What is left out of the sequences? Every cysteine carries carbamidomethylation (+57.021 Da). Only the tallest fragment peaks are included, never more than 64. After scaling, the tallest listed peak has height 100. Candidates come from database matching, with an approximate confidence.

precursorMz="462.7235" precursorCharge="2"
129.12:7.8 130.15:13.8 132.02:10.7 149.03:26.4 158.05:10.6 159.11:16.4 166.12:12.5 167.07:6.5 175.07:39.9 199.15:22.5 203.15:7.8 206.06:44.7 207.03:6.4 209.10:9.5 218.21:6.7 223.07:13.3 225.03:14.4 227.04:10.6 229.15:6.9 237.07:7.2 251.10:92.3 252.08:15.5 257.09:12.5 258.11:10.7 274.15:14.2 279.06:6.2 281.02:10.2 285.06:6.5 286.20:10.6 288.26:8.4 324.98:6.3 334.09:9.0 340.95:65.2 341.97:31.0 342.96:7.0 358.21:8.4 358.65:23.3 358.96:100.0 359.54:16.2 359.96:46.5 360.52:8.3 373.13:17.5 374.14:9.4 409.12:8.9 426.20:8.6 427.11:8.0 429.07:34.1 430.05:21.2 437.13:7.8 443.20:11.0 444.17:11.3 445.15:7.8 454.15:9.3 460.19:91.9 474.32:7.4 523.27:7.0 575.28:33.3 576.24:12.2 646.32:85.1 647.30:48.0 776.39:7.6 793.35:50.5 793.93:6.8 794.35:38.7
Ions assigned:
* 175.07 = y1
* 274.15 = y2
* 460.19 = y3
* 575.28 = y4
* 288.26 = y4++
* 646.32 = y5
* 793.35 = y6
* 279.06 = b2
* 158.05 = y1-NH3
* 257.09 = y2-NH3
* 443.20 = y3-NH3
* 776.39 = y6-NH3
* 251.10 = a2
* 437.13 = a4
* 159.11 = immonium W
* 576.24 = y4 M+1
Peptide: MFADWVR
Est. probability: 0.99
Precursor mass error: +0.1 ppm
Explained intensity: 37%
Source protein: Pentapeptide repeat (Tery_0271, Q119S0)
Taxon: Trichodesmium erythraeum
Precursor neutral mass: 923.432 Da
Order not fixed by the main ion series: none

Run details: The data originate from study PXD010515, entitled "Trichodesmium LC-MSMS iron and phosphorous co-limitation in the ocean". Species of origin: Trichodesmium erythraeum IMS101. The digest was prepared with trypsin. The mass spectrometer used for acquisition was Orbitrap Fusion. Fragment m/z values are accurate only to about 0.5.